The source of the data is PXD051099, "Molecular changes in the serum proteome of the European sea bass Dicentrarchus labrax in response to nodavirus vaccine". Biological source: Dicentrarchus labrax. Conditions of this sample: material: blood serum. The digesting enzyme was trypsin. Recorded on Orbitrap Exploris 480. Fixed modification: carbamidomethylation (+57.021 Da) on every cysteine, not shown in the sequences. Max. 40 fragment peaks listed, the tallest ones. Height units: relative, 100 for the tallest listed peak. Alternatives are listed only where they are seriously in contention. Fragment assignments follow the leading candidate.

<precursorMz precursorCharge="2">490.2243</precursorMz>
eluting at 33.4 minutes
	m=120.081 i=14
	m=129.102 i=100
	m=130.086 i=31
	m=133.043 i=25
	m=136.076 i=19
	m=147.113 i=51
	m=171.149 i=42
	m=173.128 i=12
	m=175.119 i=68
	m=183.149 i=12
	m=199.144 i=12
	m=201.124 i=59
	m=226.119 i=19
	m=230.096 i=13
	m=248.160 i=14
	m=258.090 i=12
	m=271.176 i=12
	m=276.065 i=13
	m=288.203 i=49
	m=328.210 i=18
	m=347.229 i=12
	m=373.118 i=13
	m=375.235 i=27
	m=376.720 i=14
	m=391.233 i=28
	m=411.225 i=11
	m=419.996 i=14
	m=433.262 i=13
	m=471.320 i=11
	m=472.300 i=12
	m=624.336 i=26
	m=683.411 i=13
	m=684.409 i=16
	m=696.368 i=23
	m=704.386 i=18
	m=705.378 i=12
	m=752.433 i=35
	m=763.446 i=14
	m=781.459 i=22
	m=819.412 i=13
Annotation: 129.102 is y1-H2O, 147.113 is y1, 130.086 is y1-NH3, 133.043 is a1, 704.386 is y6, 819.412 is y7, 276.065 is b2, 347.229 is y3
Putative peptide: CDDLESLK
How sure: secure
Precursor error: +1.3 ppm | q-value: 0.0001 | Precursor neutral mass: 978.434 Da | Order taken from the database: D3-E5, S6-L7